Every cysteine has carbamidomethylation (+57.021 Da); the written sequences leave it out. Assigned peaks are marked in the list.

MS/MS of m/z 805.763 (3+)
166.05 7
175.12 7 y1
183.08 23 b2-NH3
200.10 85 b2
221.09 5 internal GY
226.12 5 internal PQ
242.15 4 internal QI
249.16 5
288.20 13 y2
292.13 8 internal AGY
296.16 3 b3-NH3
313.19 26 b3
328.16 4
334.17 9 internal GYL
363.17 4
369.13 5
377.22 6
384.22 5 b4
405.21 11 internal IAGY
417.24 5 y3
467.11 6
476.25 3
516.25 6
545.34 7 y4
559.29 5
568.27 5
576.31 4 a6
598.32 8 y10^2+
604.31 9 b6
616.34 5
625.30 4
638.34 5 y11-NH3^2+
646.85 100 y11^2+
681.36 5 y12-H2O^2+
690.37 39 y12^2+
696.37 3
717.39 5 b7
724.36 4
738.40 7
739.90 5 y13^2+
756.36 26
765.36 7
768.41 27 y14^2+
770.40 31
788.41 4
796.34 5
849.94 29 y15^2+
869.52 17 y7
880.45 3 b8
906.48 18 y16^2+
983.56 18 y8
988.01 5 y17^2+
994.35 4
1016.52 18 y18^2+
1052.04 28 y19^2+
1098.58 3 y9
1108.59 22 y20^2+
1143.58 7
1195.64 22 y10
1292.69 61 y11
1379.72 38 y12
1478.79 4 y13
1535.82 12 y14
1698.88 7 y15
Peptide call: AQIAGYLYGVSPPDNPQVKEIR, confident, 99%
Modified residues: none; Explained intensity: 82%; Taxon: Homo sapiens; Order not shown by the fragments: A1-Q2, P16-V18

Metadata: The biological material was derived from Homo sapiens. Sample details: strain: HEK293T; material: cells. Proteins were digested with trypsin. Fragmentation was carried out by HCD.